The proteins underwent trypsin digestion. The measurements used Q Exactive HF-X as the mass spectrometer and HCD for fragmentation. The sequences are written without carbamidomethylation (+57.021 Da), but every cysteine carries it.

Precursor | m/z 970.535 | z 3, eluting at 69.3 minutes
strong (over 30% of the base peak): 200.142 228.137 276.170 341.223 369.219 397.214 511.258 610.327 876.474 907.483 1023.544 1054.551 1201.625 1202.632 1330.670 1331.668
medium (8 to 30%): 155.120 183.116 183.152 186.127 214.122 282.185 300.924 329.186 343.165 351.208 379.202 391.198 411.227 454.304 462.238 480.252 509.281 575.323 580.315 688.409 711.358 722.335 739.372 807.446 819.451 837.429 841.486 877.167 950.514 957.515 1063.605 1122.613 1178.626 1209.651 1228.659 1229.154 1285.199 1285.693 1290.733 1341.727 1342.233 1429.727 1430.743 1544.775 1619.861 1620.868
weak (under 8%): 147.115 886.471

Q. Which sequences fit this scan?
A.
#1 NIILTNASGIHGVPIAESVFGMLLADTR | near certain, 99%

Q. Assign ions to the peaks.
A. 228.137 -> b2 | 200.142 -> a2 | 1023.544 -> y9 | 276.170 -> y2 | 341.223 -> b3 | 876.474 -> y8 | 1290.733 -> b13 | 1285.693 -> y25^2+i | 1342.233 -> y26^2+i | 1229.154 -> y24^2+i | 1620.868 -> y15+i | 329.186 -> int LTN | 575.323 -> y5 | 1619.861 -> y15 | 462.238 -> y4 | 688.409 -> y6 | 411.227 -> int PIAE | 819.451 -> y7 | 1285.199 -> y25^2 | 391.198 -> y3 | 1122.613 -> y10 | 282.185 -> int PIA | 1209.651 -> y11 | 1228.659 -> y24^2 | 454.304 -> b4 | 1341.727 -> y26^2

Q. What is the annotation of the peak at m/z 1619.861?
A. Peak at m/z 1619.861, assigned y15: the last 15 residues (PIAESVFGMLLADTR), charge 1+.

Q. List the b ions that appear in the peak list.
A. b2, b3, b4 and b13.